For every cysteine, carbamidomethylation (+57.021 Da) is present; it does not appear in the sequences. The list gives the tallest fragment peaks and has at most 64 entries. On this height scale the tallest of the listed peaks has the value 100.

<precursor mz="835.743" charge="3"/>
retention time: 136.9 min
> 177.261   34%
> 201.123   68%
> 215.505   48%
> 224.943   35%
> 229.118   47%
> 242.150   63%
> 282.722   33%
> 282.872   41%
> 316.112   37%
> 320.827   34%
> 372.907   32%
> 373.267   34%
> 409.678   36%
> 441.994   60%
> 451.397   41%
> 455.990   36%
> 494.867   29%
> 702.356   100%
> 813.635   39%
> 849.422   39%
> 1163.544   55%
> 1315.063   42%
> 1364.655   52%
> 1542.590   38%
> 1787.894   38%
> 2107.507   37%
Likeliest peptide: EVLQEVLDTDLSNEAFPFSSHK (prob. 0.60)
Annotated peaks: a2 (201.123); b2 (229.118); y6 (702.356); y7 (849.422); y10 (1163.544)

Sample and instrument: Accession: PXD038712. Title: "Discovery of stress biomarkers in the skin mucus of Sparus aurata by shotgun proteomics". This one is from Sparus aurata. Conditions of this sample: material: skin mucus; treatment: hypoxia. enzyme=trypsin. Instrument used: Q Exactive.